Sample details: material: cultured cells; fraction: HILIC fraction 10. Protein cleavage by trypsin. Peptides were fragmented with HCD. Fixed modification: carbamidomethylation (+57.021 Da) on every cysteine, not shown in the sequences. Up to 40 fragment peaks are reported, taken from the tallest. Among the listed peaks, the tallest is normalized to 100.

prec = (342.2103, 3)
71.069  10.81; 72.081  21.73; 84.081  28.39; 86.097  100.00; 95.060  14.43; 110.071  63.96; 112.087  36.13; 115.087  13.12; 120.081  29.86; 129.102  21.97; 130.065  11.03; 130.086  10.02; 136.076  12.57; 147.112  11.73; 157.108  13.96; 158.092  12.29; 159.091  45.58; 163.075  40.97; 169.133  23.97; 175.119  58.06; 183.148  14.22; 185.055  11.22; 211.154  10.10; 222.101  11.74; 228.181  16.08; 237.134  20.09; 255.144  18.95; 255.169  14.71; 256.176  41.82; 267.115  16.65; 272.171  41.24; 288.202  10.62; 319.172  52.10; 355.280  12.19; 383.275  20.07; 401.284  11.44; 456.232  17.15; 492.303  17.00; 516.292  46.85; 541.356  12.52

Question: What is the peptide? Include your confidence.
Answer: RVPRPFPR
Conf.: secure, 98%

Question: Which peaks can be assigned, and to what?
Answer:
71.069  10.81 n/a; 72.081  21.73 immonium V; 84.081  28.39 n/a; 86.097  100.00 n/a; 95.060  14.43 n/a; 110.071  63.96 n/a; 112.087  36.13 immonium R-NH3; 115.087  13.12 n/a; 120.081  29.86 b2-NH3++; 129.102  21.97 n/a; 130.065  11.03 n/a; 130.086  10.02 n/a; 136.076  12.57 n/a; 147.112  11.73 n/a; 157.108  13.96 y1-H2O; 158.092  12.29 y1-NH3; 159.091  45.58 n/a; 163.075  40.97 n/a; 169.133  23.97 n/a; 175.119  58.06 y1; 183.148  14.22 n/a; 185.055  11.22 n/a; 211.154  10.10 n/a; 222.101  11.74 n/a; 228.181  16.08 a2; 237.134  20.09 n/a; 255.144  18.95 y2-NH3; 255.169  14.71 b4++; 256.176  41.82 b2; 267.115  16.65 n/a; 272.171  41.24 y2; 288.202  10.62 n/a; 319.172  52.10 n/a; 355.280  12.19 n/a; 383.275  20.07 n/a; 401.284  11.44 n/a; 456.232  17.15 n/a; 492.303  17.00 b4-NH3; 516.292  46.85 y4; 541.356  12.52 n/a

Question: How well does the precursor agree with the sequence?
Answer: theoretical_mz=342.2103; error=+0.1 ppm.